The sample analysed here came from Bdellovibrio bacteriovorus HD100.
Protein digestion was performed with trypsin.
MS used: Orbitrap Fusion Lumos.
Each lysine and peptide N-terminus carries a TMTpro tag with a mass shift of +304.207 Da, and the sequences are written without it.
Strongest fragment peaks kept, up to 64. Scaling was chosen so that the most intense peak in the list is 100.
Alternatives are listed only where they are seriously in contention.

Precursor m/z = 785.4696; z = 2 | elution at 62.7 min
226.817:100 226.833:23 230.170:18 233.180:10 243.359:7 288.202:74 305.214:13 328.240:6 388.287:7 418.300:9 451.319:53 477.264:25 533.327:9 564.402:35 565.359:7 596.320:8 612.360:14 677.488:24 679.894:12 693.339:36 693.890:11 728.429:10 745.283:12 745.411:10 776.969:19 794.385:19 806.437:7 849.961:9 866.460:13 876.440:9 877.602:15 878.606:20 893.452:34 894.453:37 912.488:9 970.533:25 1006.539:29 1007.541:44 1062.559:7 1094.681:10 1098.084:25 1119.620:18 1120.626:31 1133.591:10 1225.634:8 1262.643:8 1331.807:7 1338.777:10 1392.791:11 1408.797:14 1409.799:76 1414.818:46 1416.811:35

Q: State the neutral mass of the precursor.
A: The m/z less the proton mass (1.00728), all multiplied by 2, is 1568.925 Da.

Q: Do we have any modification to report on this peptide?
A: The answer is no.

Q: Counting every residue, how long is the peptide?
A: The peptide has 9 residues.

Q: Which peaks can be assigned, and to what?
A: {"305.214": "tag ion", "451.319": "y1", "477.264": "b2", "564.402": "y2", "677.488": "y3", "693.339": "b4", "794.385": "b5", "877.602": "y5", "893.452": "b6", "894.453": "b6 M+1", "1006.539": "b7", "1119.620": "b8"}

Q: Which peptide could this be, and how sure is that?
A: GDTDTVLLK, 99%

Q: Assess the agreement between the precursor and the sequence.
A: Against the calculated m/z of 785.4708, the error is -1.5 ppm.

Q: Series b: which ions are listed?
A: b2, b4, b5, b6, b7 and b8.

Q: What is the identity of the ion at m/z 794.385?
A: m/z 794.385 represents b5, namely the first 5 residues (GDTDT), charge 1+.

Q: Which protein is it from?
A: Type I restriction enzyme endonuclease subunit (hsdR, Q6MH63), residues 38 to 46.